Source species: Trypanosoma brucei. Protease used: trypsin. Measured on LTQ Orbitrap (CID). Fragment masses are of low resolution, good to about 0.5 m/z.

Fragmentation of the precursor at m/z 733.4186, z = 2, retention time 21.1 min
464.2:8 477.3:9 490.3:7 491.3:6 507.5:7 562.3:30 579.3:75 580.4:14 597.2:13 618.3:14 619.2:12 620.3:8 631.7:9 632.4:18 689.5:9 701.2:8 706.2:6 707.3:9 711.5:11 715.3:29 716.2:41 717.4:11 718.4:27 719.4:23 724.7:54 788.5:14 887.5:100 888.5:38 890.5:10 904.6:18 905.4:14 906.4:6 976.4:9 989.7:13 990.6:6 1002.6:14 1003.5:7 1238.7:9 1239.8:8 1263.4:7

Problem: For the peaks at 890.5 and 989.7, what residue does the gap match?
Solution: Between the peaks lies a gap of 99.2, matching valine (V), for which the residue mass is 99.1.

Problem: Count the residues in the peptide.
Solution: 14 amino acid residues.

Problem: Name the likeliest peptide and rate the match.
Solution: RAVHDVVLVGGSTR
Confidence: 99%
Lower-ranked matches: none

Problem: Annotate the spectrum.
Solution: 887.5 -> y9, 579.3 -> b5, 724.7 -> precursor-H2O²⁺, 888.5 -> y9 13C, 562.3 -> b5-NH3, 580.4 -> b5 13C, 788.5 -> y8, 1002.6 -> y10, 989.7 -> b9, 890.5 -> b8, 1238.7 -> y12, 689.5 -> y7, 477.3 -> y5, 1239.8 -> y12 13C, 464.2 -> b4, 1003.5 -> y10 13C, 990.6 -> b9 13C